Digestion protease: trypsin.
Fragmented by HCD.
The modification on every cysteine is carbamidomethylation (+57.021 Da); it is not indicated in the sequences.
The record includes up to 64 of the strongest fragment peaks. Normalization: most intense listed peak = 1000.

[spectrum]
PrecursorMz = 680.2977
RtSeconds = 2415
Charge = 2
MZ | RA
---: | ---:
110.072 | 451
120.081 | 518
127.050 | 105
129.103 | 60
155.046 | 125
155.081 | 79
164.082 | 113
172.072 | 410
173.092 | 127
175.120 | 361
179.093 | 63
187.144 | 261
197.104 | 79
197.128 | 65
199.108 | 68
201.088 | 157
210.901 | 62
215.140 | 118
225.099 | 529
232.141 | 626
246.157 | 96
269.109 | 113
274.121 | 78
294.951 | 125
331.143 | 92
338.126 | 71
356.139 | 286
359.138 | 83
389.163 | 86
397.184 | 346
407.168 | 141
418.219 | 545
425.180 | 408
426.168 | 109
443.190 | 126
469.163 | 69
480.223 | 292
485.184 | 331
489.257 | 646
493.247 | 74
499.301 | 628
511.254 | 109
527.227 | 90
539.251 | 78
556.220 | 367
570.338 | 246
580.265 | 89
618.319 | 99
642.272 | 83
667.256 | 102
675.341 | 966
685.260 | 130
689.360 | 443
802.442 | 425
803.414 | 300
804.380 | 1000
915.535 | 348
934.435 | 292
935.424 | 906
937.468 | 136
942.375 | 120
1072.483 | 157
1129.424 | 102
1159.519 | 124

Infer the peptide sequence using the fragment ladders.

Precursor record: m/z 680.2977 | charge 2+ | neutral mass 1358.581 Da.

y series read C-terminus first; origin at water plus a proton (19.018):
y1 175.120: +156.102 = R
y2 232.141: +57.021 = G
y3 418.219: +186.078 = W
y4 489.257: +71.038 = A
y5 675.341: +186.084 = W
y6 804.380: +129.039 = tentatively E
y7 935.424: +131.044 = M
y8 1072.483: +137.059 = H
y9 1159.519: +87.036 = S
Remaining mass between the last y ion and MH+: 200.07 = a mass that would fit A + E

b series, N-terminal residue first, counted from a proton (1.007):
b2 201.088: +200.081 = a mass that would fit A + E
b4 425.180: +224.092 = a mass that would fit H + S
b5 556.220: +131.040 = M
b6 685.260: +129.040 = tentatively E
b8 942.375: +257.115 = a mass that would fit A + W, or E + Q
Mass difference, last b ion to MH+ minus H2O: 399.20 = an unassigned stretch

Sequence with mass gaps: [200.081]SHM[129.040]WAWGR.

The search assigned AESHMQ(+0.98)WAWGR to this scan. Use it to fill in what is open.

200.081: AE, 200.080 by calculation
129.040: Q(+0.98), 129.043 by calculation
Its calculated mass is 1358.583 Da, and the precursor gives 1358.581.

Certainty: very high, 99%
Identified fragments:
110.072: Imm-H
173.092: a2
175.120: y1
197.104: int SH-CO
201.088: b2
225.099: int SH
232.141: y2
269.109: int HM
356.139: int SHM
397.184: a4
407.168: b4-H2O
418.219: y3
425.180: b4
485.184: int ESHM
489.257: y4
556.220: b5
580.265: y9++
667.256: b6-H2O
675.341: y5
685.260: b6
804.380: y6
935.424: y7
942.375: b8
1072.483: y8
1159.519: y9